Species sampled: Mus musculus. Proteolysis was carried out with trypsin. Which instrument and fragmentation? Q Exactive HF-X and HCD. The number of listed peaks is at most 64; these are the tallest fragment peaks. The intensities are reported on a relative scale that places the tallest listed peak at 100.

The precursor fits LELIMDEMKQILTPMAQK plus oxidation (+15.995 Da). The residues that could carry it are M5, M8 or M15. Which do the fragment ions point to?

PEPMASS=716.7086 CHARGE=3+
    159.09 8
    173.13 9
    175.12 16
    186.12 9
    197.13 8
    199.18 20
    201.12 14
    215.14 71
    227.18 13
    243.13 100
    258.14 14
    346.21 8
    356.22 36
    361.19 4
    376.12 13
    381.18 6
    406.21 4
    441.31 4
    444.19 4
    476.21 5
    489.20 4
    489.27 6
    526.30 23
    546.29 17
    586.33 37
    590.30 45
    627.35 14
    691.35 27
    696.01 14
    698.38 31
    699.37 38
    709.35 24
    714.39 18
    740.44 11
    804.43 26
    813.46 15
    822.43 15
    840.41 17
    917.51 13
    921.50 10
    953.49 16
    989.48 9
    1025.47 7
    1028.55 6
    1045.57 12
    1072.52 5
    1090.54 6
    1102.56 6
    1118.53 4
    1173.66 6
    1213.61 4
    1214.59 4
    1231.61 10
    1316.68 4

Answer: M15 (LELIMDEMKQILTPM[Oxidation]AQK). Modification at M15 explains y5 at 590.30, y6 at 691.35 and y7 at 804.43; modification at M8 does not. The observation of y5 at 590.30, y6 at 691.35 and y7 at 804.43 is consistent with M15 and inconsistent with M5.

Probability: 99%
Interpreted peaks:
- 346.21: y3
- 590.30: y5
- 691.35: y6
- 804.43: y7
- 917.51: y8
- 1045.57: y9
- 1173.66: y10
- 840.41: y14++
- 953.49: y16++
- 243.13: b2
- 356.22: b3
- 1231.61: b10
- 258.14: y2-NH3
- 526.30: y5-CH4SO
- 627.35: y6-CH4SO
- 1028.55: y9-NH3
- 921.50: y16-CH4SO++
- 215.14: a2
- 199.18: internal LI-CO
- 227.18: internal LI
- 376.12: internal MDE
- 444.19: internal PM[Oxidation]AQ
- 489.20: internal IMDE